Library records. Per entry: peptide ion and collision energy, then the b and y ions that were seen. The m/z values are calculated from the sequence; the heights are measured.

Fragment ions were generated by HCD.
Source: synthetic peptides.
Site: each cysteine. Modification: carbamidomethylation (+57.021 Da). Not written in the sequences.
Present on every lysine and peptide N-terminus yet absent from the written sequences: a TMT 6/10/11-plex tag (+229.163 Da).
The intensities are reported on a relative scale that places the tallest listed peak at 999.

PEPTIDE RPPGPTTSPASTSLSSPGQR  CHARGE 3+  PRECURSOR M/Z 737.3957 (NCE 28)
(175.12,290) [y_1]  (319.20,150) [b_4 2+]  (386.27,220) [b_1]  (418.25,120) [b_6 2+]  (457.25,410) [y_4]  (468.78,220) [b_7 2+]  (512.29,929) [b_8 2+]  (544.28,330) [y_5]  (594.30,839) [y_12 2+]  (596.34,569) [b_10 2+]
(631.32,839) [y_6]  (637.82,140) [y_13 2+]  (639.85,440) [b_11 2+]  (690.38,440) [b_12 2+]  (733.89,999) [b_13 2+]  (744.40,440) [y_7]  (790.44,589) [b_14 2+]  (831.43,599) [y_8]  (833.95,539) [b_15 2+]  (877.47,659) [b_16 2+]
(912.96,260) [y_19 2+]  (932.48,350) [y_9]  (1018.53,190) [b_19 2+]  (1019.51,340) [y_10]  (1023.58,270) [b_8]  (1090.55,270) [y_11]  (1187.60,569) [y_12]

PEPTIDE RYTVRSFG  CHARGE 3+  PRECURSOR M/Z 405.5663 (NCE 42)
(193.64,999) [b_1 2+]  (223.11,627) [y_2]  (310.14,70) [y_3]  (325.69,953) [b_3 2+]  (375.23,511) [b_4 2+]  (386.27,279) [b_1]  (453.28,93) [b_5 2+]  (466.24,767) [y_4]  (565.31,929) [y_5]  (650.38,256) [b_3]
(666.36,859) [y_6]  (749.45,418) [b_4]  (829.42,674) [y_7]

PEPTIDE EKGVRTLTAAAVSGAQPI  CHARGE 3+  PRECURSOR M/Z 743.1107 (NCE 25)
(132.10,20) [y_1]  (229.15,999) [y_2]  (357.21,30) [y_3]  (572.30,10) [y_6]  (778.98,60) [b_11 2+]  (828.51,140) [b_12 2+]  (872.03,60) [b_13 2+]  (900.54,50) [b_14 2+]  (936.06,230) [b_15 2+]  (1000.09,959) [b_16 2+]

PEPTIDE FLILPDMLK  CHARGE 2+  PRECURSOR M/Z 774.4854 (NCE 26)
(376.28,150) [y_1]  (377.24,220) [b_1]  (416.74,10) [y_5 2+]  (489.36,40) [y_2]  (490.32,290) [b_2]  (603.41,539) [b_3]  (620.40,410) [y_3]  (716.49,899) [b_4]  (735.43,30) [y_4]  (832.48,999) [y_5]
(928.57,310) [b_6]  (945.56,440) [y_6]  (1058.65,230) [y_7]  (1171.73,200) [y_8]  (1172.70,150) [b_8]

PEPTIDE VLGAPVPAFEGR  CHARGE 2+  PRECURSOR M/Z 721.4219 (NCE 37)
(175.12,220) [y_1]  (232.14,549) [y_2]  (329.24,999) [b_1]  (338.67,10) [y_6 2+]  (361.18,50) [y_3]  (442.32,430) [b_2]  (499.34,509) [b_3]  (508.25,50) [y_4]  (570.38,819) [b_4]  (579.29,30) [y_5]
(667.43,130) [b_5]  (676.34,340) [y_6]  (766.50,609) [b_6]  (775.41,50) [y_7]  (872.46,739) [y_8]  (934.59,120) [b_8]  (943.50,150) [y_9]  (1000.52,689) [y_10]  (1081.66,40) [b_9]  (1113.61,889) [y_11]
(1210.70,50) [b_10]

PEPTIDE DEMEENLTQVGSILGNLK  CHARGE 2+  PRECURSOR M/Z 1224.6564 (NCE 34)
(345.20,350) [b_1]  (376.28,859) [y_1]  (474.24,460) [b_2]  (489.36,380) [y_2]  (605.28,240) [b_3]  (660.42,729) [y_4]  (734.32,500) [b_4]  (773.51,599) [y_5]  (863.37,529) [b_5]  (973.62,180) [y_7]
(977.41,709) [b_6]  (1030.65,999) [y_8]  (1090.49,509) [b_7]  (1129.71,370) [y_9]  (1191.54,240) [b_8]  (1257.77,180) [y_10]  (1319.60,370) [b_9]  (1358.82,460) [y_11]  (1418.67,290) [b_10]